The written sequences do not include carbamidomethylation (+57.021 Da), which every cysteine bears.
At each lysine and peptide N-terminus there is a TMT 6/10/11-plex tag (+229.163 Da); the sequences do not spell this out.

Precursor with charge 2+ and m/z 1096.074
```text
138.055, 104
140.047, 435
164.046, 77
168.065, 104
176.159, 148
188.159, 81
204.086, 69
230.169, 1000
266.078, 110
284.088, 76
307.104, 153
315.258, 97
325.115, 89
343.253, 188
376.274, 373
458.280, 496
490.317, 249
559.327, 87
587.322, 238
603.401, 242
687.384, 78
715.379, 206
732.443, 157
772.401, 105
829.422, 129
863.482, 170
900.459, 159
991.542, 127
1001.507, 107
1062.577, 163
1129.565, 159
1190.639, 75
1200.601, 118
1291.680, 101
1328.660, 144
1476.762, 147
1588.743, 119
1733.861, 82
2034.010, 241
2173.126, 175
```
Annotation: y1 +K = 376.27, y2 +N = 490.32, y3 +L = 603.40, y4 +E = 732.44, y5 +M = 863.48, y6 +Q = 991.54, y7 +A = 1062.58, y8 +Q = 1190.64, y9 +T = 1291.68, y12 +GGA = 1476.76, y14 +EQ = 1733.86, b1 +L = 343.25, b2 +D = 458.28, b3 +E = 587.32, b4 +Q = 715.38, b5 +G = 772.40, b6 +G = 829.42, b7 +A = 900.46, b8 +T = 1001.51, b9 +Q = 1129.57, b10 +A = 1200.60, b11 +Q = 1328.66, b13 +ME = 1588.74, a1 = 315.26, a3 = 559.33, a4 = 687.38, cleaved tag = 230.17
Ranked matches:
- LDEQGGATQAQMELNK [99%]
Modified residues: only the fixed ones; Elemental formula: C86[13C]8H157N23[15N]2O32S; Calculated monoisotopic mass: 2190.1356 Da; Intensity explained: 74%; Taxon: Nematostella vectensis; Precursor neutral mass: 2190.133 Da; Order taken from the database: none

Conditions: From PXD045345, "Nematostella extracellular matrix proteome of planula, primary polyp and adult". The sample is from Nematostella vectensis. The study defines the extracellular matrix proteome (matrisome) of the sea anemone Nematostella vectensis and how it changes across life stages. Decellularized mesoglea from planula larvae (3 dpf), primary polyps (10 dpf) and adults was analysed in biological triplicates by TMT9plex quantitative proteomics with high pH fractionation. Mesoglea decellularized with N-lauryl-sarcosinate and water washes; proteins solubilized in 1 M DTT at 90 °C, TCA precipitated, SP3 trypsin digestion, TMT10plex labelling pooled as TMT9plex, offline high pH RP fractionation, LC-MS/MS on Q Exactive. Recorded for this sample: material: decellularized mesoglea (extracellular matrix). Proteins were digested with trypsin. What were the spectra measured on? Q Exactive.